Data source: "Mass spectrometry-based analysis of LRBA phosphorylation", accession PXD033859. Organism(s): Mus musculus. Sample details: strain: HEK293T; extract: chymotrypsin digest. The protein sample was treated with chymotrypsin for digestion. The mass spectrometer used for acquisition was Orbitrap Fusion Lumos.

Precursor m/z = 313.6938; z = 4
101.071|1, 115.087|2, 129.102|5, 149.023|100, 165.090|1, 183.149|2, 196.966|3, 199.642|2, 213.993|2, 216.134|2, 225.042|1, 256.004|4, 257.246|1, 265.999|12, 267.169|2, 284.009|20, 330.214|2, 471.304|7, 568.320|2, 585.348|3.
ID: SKPIGALNPKRA (0.90)
Elemental formula: C55H98N18O15
Monoisotopic mass: 1250.7459 Da
Error: +0.2 ppm
Observed mass: 1250.746 Da
Termini: one end was not made by the enzyme
Order taken from the database: S1-K2, P3-L7, P9-A12
Fragment matches: 216.134 is b2 | 471.304 is y4 | 568.320 is y5-NH3 | 585.348 is y5